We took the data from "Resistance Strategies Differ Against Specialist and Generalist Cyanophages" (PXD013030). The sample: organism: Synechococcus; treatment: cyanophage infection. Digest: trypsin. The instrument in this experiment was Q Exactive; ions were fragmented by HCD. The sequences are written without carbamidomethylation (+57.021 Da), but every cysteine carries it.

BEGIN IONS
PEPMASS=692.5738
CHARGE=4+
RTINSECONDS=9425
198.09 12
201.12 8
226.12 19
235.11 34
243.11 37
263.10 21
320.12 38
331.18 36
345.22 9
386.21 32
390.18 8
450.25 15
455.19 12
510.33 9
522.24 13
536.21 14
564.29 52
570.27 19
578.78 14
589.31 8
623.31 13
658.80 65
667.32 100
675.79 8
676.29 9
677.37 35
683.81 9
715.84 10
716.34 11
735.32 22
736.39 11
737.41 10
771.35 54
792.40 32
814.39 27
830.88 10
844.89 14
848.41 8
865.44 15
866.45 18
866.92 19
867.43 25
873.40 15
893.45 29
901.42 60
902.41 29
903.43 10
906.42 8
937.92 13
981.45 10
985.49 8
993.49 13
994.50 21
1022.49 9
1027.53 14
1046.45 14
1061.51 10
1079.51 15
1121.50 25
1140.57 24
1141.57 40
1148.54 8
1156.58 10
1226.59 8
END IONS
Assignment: RM(ox)PDYINHICPQFGETDINFQR
Conf.: very strong, 99%
Theoretical neutral mass: 2766.2643 Da
Share of listed intensity explained: 32%
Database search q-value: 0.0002
Interpreted peaks: 390.18 NFQ internal | 450.25 y3+ | 522.24 b8++ | 564.29 y4+ | 570.27 b9-NH3++ | 578.78 b9++ | 658.80 b10++ | 677.37 y5+ | 771.35 b12++ | 792.40 y6+ | 844.89 b13++ | 873.40 b14++ | 893.45 y7+ | 906.42 b7+ | 937.92 b15++ | 1022.49 y8+ | 1061.51 y9-H2O+ | 1079.51 y9+ | 1226.59 y10+